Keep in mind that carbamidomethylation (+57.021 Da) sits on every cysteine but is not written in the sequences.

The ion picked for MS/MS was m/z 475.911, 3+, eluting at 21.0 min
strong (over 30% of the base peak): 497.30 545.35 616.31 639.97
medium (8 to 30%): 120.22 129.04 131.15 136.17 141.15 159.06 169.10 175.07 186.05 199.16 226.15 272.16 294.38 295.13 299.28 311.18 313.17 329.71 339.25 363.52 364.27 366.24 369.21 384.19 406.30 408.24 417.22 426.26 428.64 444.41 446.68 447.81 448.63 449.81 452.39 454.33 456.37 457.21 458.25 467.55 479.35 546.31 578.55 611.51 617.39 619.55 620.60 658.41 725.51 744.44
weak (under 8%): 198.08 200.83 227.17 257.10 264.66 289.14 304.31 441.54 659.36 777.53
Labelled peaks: y1 at 175.07, y2 at 289.14, y3 at 417.22, y5 at 545.35, y6 at 616.31, y7 at 744.44, b2 at 159.06, b4 at 313.17, b5 at 384.19, b6 at 497.30, b10²⁺ at 441.54, y2-NH3 at 272.16, b3-H2O at 198.08, b4-H2O at 295.13, b5-H2O at 366.24, a2 at 131.15, y5 isotope at 546.31, y6 isotope at 617.39
Proposed peptides:
1) ASGPAIGQQAAGQNR | very strong, 99%
Modified residues: none; Molecular formula: C57H96N22O21; Monoisotopic mass: 1424.7120 Da; Intensity explained: 39%; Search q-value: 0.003; Protein's organism: Methylorubrum extorquens; Order not shown by the fragments: A1-S2, G3-P4, G7-Q8, A11-G12

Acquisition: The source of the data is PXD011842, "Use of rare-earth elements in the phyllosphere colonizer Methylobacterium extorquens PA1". The specimen is from Methylorubrum extorquens PA1. Proteolytic enzyme: trypsin. Fragmentation by HCD; spectra measured on Orbitrap Fusion. Expect fragment mass errors of up to 0.5 m/z.